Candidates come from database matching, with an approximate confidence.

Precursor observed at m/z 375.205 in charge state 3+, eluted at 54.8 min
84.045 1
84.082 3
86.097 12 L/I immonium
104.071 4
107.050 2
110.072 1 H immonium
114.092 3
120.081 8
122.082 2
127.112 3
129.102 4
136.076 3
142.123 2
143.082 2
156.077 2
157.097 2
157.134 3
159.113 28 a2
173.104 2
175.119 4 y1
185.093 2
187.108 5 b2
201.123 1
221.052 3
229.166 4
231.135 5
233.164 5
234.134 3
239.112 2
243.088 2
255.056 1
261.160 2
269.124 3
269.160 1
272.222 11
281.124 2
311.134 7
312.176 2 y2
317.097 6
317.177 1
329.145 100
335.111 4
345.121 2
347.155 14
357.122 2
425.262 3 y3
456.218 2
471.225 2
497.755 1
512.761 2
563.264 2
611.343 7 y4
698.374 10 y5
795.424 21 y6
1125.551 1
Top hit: SVAAPSWLHR
Posterior probability: 0.99
Molecular formula: C51H78N16O13 | Theoretical neutral mass: 1122.5934 Da | Intensity explained: 28% | Bonds covered: 7 of 9 | Source protein: Vigilin (HDLBP, Q00341) | Protein's organism: Homo sapiens | Observed mass: 1122.593 Da | Order not shown by the fragments: S1-V2

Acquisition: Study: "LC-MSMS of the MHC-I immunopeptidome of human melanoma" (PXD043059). Sample: Homo sapiens. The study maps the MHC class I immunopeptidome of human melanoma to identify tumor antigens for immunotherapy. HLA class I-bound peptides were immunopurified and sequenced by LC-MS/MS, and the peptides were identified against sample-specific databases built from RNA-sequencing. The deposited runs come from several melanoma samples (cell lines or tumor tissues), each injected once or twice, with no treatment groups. Recorded for this sample: extract: MHC class I immunoprecipitated peptides. A protease was not used on the sample before the peptides were measured. Spectra from orbitrap.